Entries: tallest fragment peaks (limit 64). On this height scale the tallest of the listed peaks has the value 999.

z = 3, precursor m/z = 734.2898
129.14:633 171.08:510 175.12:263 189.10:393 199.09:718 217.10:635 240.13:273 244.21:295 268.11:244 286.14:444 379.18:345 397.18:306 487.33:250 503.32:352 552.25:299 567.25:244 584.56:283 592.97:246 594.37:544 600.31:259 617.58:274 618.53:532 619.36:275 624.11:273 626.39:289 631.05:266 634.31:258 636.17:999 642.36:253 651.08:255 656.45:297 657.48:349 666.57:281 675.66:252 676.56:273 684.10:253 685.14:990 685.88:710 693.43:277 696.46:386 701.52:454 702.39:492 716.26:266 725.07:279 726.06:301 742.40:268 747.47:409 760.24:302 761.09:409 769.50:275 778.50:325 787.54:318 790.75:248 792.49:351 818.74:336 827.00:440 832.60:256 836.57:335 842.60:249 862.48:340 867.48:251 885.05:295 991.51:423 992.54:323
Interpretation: ESSESTNT(ph)T(ph)IEDEDTKVR
Chance of being right: 50%
Close rivals: ESSEST(ph)NTT(ph)IEDEDTKVR [15%]; ESSES(ph)TNTT(ph)IEDEDTKVR [15%]
These differ only in where the modification sits.
Precursor neutral mass: 2199.848 Da
Matched peaks (best match):
ion	m/z
y1 +R	175.12
y4 +TKV	503.32
y5 +D	618.53
y6 +E	747.47
y7 +D	862.48
y8 +E	991.51
y12^2	790.75
y14^2 +ST	885.05
b2 +ES	217.10
b13^2	792.49
y10-H3PO4^2	594.37
y10-H2O^2	634.31
b2-H2O	199.09
b3-H2O	286.14
a2	189.10
precursor-H3PO4^3	701.52
y5 13C	619.36
y8 13C	992.54

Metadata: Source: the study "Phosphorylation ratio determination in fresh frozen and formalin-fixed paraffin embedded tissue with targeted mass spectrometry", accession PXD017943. Taxon: Homo sapiens. Conditions of this sample: material: fresh frozen brain tissue; clinical group: normal brain. Data were collected on Orbitrap Fusion Lumos. The fragment scans are low resolution (about ±0.5 m/z).